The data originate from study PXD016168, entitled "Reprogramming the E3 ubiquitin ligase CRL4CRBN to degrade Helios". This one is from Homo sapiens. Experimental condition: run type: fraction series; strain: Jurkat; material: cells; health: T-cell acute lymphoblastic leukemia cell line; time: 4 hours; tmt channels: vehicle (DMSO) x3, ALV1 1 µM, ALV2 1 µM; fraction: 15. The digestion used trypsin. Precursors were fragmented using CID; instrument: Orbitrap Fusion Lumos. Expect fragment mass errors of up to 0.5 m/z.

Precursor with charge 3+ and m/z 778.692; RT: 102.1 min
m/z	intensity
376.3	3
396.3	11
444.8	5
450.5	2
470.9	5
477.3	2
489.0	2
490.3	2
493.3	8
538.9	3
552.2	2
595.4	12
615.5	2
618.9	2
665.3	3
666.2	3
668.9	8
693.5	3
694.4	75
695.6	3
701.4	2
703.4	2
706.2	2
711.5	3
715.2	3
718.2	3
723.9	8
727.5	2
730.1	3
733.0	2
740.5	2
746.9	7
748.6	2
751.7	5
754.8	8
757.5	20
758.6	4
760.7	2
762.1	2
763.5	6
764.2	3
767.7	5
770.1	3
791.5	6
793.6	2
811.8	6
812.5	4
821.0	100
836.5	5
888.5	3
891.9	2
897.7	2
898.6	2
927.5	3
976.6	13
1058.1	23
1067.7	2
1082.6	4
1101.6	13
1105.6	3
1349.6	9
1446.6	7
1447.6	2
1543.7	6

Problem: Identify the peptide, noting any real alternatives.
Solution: (+229.16)-SYDVPPPPM(+15.99)EPDHPFYSN - confident, 99%

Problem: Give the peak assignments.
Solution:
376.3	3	unassigned
396.3	11	b5^2
444.8	5	unassigned
450.5	2	unassigned
470.9	5	unassigned
477.3	2	unassigned
489.0	2	unassigned
490.3	2	unassigned
493.3	8	unassigned
538.9	3	unassigned
552.2	2	unassigned
595.4	12	b3
615.5	2	unassigned
618.9	2	unassigned
665.3	3	unassigned
666.2	3	unassigned
668.9	8	unassigned
693.5	3	unassigned
694.4	75	b4
695.6	3	b4 isotope
701.4	2	unassigned
703.4	2	unassigned
706.2	2	unassigned
711.5	3	unassigned
715.2	3	unassigned
718.2	3	unassigned
723.9	8	y12^2
727.5	2	unassigned
730.1	3	unassigned
733.0	2	unassigned
740.5	2	unassigned
746.9	7	unassigned
748.6	2	unassigned
751.7	5	unassigned
754.8	8	unassigned
757.5	20	unassigned
758.6	4	unassigned
760.7	2	unassigned
762.1	2	unassigned
763.5	6	unassigned
764.2	3	unassigned
767.7	5	unassigned
770.1	3	unassigned
791.5	6	b5
793.6	2	unassigned
811.8	6	unassigned
812.5	4	unassigned
821.0	100	y14^2
836.5	5	unassigned
888.5	3	b6
891.9	2	unassigned
897.7	2	unassigned
898.6	2	unassigned
927.5	3	unassigned
976.6	13	y8 or b15^2
1058.1	23	b16^2
1067.7	2	unassigned
1082.6	4	b8
1101.6	13	b17^2
1105.6	3	y9
1349.6	9	y11
1446.6	7	y12
1447.6	2	y12 isotope
1543.7	6	y13

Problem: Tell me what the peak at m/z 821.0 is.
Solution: m/z 821.0 corresponds to y14^2, i.e. the last 14 residues (PPPPMEPDHPFYSN), charge 2+.

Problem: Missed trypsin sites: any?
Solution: None.